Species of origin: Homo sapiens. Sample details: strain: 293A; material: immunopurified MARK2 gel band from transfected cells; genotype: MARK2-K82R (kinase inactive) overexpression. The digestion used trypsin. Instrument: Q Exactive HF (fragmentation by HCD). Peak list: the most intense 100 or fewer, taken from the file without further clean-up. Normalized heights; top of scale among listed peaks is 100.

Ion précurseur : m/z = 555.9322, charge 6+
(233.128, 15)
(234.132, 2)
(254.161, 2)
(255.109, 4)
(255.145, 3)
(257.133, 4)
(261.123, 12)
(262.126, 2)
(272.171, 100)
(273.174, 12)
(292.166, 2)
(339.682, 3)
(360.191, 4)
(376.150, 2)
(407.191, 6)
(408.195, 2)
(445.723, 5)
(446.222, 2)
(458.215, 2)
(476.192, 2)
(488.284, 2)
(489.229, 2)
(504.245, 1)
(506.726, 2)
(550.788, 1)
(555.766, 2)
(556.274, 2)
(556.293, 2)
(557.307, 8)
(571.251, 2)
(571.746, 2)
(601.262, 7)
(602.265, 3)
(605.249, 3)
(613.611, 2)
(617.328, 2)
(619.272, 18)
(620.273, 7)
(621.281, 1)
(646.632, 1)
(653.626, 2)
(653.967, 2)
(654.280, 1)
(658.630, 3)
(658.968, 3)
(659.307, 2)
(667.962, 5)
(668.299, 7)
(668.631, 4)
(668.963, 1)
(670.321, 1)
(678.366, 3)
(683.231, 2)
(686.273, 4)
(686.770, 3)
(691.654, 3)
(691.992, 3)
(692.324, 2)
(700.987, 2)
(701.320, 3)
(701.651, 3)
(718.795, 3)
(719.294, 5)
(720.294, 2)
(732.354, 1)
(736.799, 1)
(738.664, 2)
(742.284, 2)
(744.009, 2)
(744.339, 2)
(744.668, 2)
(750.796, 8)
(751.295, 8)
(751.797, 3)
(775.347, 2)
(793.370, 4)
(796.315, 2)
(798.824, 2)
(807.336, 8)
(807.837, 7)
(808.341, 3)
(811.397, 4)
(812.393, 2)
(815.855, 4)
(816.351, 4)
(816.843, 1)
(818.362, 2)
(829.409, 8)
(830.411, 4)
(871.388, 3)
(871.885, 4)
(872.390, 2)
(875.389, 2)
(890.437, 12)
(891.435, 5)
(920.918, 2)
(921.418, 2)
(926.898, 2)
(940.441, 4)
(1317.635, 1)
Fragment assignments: internal PY-CO at 233.128, internal PY-CO isotope at 234.132, y2-H2O at 254.161, b2-NH3 at 255.109, y2-NH3 at 255.145, internal PY at 261.123, internal PY isotope at 262.126, y2 at 272.171, y2 isotope at 273.174, internal YK at 292.166, y5++ at 339.682, internal PYV at 360.191, internal PDY at 376.150, internal DYK at 407.191, internal DYK isotope at 408.195, y7++ at 445.723, y7++ isotope at 446.222, b3 at 458.215, internal KPYV at 488.284, internal PDYK at 504.245, b8++ at 506.726, y9++ at 550.788, p^6 at 555.766, b9++ at 571.251, b4 at 605.249, b15+++ at 613.611, internal PDYKD at 619.272, internal PDYKD isotope at 620.273, internal PDYKD 2nd isotope at 621.281, b16+++ at 667.962, b16+++ isotope at 668.299, b16+++ 2nd isotope at 668.631, b16+++ 3rd isotope at 668.963, b11++ at 686.273, b11++ isotope at 686.770, b17+++ at 700.987, b17+++ isotope at 701.320, b17+++ 2nd isotope at 701.651, b5 at 719.294, b5 isotope at 720.294, b12-NH3++ at 742.284, b18+++ at 744.009, b18+++ isotope at 744.339, b18+++ 2nd isotope at 744.668, b12++ at 750.796, b12++ isotope at 751.295, b12++ 2nd isotope at 751.797, b13-NH3++ at 798.824, b13++ at 807.336, b13++ isotope at 807.837, b13++ 2nd isotope at 808.341, b6 at 818.362, b14++ at 871.388, b14++ isotope at 871.885, b14++ 2nd isotope at 872.390, b7 at 875.389, y7 at 890.437, y7 isotope at 891.435
Peptide call: DRWM(ox)NVGHEDDELKPYVEPLPDYKDPR with an M+1 precursor (prob. 0.99)
Chemical formula: C147H217N39O48S
Calculated monoisotopic mass: 3328.5459 Da
Bonds covered: 18 of 26
Source protein: Serine/threonine-protein kinase MARK2 (MARK2, Q7KZI7)
Location: 301-327
Organism: Homo sapiens
Residues the ladder does not order: D1-W3, P19-L20, P21-D22, Y23-D25, P26-R27